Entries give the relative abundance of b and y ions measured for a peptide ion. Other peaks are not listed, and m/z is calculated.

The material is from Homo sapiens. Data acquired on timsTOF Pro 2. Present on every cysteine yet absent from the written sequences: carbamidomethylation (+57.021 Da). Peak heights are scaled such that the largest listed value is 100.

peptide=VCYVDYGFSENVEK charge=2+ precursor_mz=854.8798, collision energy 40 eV
800.328  100 (b6), 522.238  87 (b4), 260.106  80 (b2), 852.410  75 (y7), 1072.495  75 (y9), 1286.590  64 (y11), 909.431  57 (y8), 705.341  54 (y6)
1187.521  47 (y10), 1449.653  45 (y12), 423.170  42 (b3), 857.350  19 (b7)

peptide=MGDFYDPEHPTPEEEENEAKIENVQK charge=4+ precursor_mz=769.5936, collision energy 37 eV
645.758  100 (b11²⁺), 586.817  71 (y10²⁺), 651.338  70 (y11²⁺), 488.283  68 (y4), 1174.056  62 (y20²⁺), 451.165  61 (b4), 858.504  52 (y7), 730.409  52 (y6)
729.255  50 (b6), 893.429  50 (y15²⁺), 546.708  47 (b9²⁺), 617.325  47 (y5), 614.228  43 (b5), 1092.409  43 (b9), 955.350  40 (b8), 304.096  38 (b3)
1058.584  37 (y9), 929.541  34 (y8), 943.953  33 (y16²⁺), 992.479  26 (y17²⁺)

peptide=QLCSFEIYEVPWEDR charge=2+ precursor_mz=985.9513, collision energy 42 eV
702.321  100 (y5), 605.268  44 (y4), 402.181  42 (b3), 765.324  38 (b6), 636.281  37 (b5), 801.389  34 (y6), 878.408  24 (b7), 1041.471  24 (b8)
489.213  23 (b4), 1269.582  22 (b10), 1093.495  21 (y8), 930.432  21 (y7), 1206.579  16 (y9), 1335.622  15 (y10), 1482.690  3 (y11)

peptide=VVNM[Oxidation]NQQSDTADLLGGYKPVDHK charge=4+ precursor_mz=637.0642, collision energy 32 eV
500.764  100 (y9²⁺), 557.306  68 (y10²⁺), 814.918  59 (y15²⁺), 613.848  58 (y11²⁺), 671.362  53 (y12²⁺), 858.434  46 (y16²⁺), 595.320  43 (y5), 943.500  42 (y8)
574.265  38 (b5), 702.324  38 (b6), 706.880  37 (y13²⁺), 399.199  36 (y3), 723.415  32 (y6), 917.415  30 (b8), 757.404  28 (y14²⁺), 1000.521  21 (y9)
1032.442  14 (b9), 1113.605  10 (y10)

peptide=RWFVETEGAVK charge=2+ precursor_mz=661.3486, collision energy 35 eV
246.181  100 (y2), 819.415  66 (b6), 604.330  61 (y6), 374.240  48 (y4), 1076.516  48 (b9), 490.256  47 (b3), 718.367  47 (b5), 1165.589  40 (y10)
1175.584  36 (b10), 1005.479  34 (b8), 733.373  32 (y7), 317.218  32 (y3), 948.457  10 (b7)

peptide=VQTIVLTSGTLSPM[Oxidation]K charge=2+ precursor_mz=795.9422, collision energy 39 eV
442.266  100 (b4), 1050.550  66 (y10), 749.386  59 (y7), 329.182  51 (b3), 836.418  51 (y8), 842.498  41 (b8), 899.520  32 (b9), 937.466  31 (y9)
228.134  29 (b2), 391.201  29 (y3), 1262.702  28 (y12), 478.233  26 (y4), 1149.618  26 (y11), 755.466  24 (b7), 591.317  21 (y5), 1363.750  19 (y13)
541.334  19 (b5), 692.365  18 (y6), 654.419  11 (b6)